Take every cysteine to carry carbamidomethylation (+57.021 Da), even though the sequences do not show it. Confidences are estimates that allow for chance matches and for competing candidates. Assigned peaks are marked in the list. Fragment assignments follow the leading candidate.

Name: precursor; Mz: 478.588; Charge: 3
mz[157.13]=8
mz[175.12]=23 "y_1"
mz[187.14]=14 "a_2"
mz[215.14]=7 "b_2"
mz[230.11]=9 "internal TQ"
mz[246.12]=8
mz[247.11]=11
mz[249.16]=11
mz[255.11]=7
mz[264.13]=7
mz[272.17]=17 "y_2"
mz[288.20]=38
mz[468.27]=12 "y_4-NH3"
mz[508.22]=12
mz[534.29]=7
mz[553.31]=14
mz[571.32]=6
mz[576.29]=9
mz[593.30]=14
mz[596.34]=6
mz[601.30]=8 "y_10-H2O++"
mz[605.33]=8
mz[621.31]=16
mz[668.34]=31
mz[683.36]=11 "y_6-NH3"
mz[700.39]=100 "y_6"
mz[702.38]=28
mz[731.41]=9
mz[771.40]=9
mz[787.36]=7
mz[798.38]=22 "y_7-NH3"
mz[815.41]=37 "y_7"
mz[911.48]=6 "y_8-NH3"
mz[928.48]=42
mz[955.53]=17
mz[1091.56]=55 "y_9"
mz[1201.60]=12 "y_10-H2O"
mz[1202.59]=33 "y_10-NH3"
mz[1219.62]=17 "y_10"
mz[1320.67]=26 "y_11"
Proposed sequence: LTQYIDSQGRPR
Reliability: almost certain
Intensity explained: 56%
Backbone bonds with an ion: 7 of 11
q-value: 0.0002
Observed mass: 1432.742 Da

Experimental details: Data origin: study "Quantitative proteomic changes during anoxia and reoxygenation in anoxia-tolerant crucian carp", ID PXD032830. Sample details: organism: Carassius carassius. Protein digestion was performed with trypsin. Spectrometer: Q Exactive.